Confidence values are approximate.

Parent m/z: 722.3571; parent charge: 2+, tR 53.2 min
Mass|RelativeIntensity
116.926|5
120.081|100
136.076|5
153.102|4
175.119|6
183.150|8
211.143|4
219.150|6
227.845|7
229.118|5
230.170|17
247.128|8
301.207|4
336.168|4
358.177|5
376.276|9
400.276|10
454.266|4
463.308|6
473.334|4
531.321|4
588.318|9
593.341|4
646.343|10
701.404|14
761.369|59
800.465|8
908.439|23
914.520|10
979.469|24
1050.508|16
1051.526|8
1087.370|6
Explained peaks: imm(F) 120.081, b5 761.369, b7 979.469, b6 908.439, intact tag 230.170, b8 1050.508, b2 400.276, b4 646.343, y2 247.128, y2-H2O 229.118, b3 531.321, b1 301.207
Rank 1: (tmt)-AVMDDFAAFVE
Match confidence: near certain, 99%
Not ruled out: none in contention
Chemical formula: C63[13C]4H99N12[15N]O20S
Mass error: +2.9 ppm
Share of listed intensity explained: 68%
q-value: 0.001
Protein match: Albumin (ALB, P02768)
Location: 570-580
Peptide ends: one end was not made by the enzyme

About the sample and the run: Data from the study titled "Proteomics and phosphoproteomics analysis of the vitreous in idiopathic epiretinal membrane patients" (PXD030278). The sample is from Homo sapiens. Conditions of this sample: material: vitreous humor. The protein sample was treated with trypsin for digestion. Instrument and fragmentation method: Orbitrap Exploris 480, HCD.